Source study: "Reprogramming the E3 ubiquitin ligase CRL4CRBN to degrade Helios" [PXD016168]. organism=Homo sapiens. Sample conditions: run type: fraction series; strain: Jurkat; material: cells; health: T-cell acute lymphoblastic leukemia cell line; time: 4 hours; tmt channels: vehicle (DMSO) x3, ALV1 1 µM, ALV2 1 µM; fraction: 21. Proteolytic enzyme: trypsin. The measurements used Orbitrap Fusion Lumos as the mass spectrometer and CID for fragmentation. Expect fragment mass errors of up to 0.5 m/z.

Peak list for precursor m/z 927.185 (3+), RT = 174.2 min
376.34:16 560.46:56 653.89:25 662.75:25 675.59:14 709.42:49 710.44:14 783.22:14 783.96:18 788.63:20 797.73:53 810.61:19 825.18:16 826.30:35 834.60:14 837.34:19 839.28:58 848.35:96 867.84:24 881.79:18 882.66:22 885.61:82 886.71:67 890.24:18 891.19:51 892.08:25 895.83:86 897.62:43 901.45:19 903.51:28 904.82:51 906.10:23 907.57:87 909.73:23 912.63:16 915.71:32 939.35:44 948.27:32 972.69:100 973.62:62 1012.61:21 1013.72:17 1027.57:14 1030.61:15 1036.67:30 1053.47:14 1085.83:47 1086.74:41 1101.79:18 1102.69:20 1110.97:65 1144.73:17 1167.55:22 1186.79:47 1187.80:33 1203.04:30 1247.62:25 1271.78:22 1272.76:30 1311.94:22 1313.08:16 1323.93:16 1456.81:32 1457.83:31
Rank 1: [+229.1629]-GPPLDAYSIQGQHTISPLDLAK[+229.1629] - 99%
Modified residues: a TMT 6/10/11-plex tag on the N-terminus and a TMT 6/10/11-plex tag on K22 | Formula: C120[13C]8H205N29[15N]2O37 | Theoretical neutral mass: 2778.5322 Da | Intensity explained: 51% | Bonds covered: 13 of 21 | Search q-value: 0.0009 | Organism: Homo sapiens | Measured neutral mass: 2778.533 Da | Order taken from the database: P2-D5, A6-S8, I9-Q10, G11-Q12, P17-L18
Explained peaks: y1 = 376.34; y3 = 560.46; y4 = 675.59; b5 = 709.42; b5 isotope = 710.44; y5 or b13-H2O 2+ = 788.63; b13 2+ = 797.73; b14 2+ = 848.35; y6 = 885.61; b15 2+ = 904.82; b16 2+ = 948.27; y7 = 972.69; y7 isotope = 973.62; b8-H2O = 1012.61; b8-H2O isotope = 1013.72; b8 = 1030.61; b18 2+ = 1053.47; y8 = 1085.83; b19-H2O 2+ = 1101.79; b19 2+ = 1110.97; b20 2+ = 1167.55; y9 = 1186.79; y9 isotope = 1187.80; b21 2+ = 1203.04; y21 2+ = 1247.62; b10 = 1271.78; y10 = 1323.93; b12 = 1456.81; b12 isotope = 1457.83